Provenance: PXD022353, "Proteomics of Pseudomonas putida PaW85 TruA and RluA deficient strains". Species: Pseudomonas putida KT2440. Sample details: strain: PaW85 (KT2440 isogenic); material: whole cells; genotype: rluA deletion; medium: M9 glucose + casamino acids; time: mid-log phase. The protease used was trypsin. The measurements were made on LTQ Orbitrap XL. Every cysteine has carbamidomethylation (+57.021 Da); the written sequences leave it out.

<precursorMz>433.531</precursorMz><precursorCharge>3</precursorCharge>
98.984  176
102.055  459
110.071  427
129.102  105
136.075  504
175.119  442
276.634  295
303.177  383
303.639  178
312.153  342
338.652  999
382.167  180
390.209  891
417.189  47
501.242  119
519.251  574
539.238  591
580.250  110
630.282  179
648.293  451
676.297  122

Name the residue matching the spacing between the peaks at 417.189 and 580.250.
Difference 163.061, in line with tyrosine (Y) (residue mass 163.063).

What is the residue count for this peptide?
11 amino acid residues.

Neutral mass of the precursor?
1297.571 Da, which is the difference m/z − 1.00728 multiplied by 3.

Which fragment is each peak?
{"imm E": 102.055, "imm Y": 136.075, "y1": 175.119, "y3": 303.177, "y4": 390.209, "b3": 417.189, "y5-H2O": 501.242, "y5": 519.251, "b4": 580.250, "y6-H2O": 630.282, "y6": 648.293}

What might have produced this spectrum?
CKQYAEESGAR
Est. probability: 99%

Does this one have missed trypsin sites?
Missed sites: 1, after K2.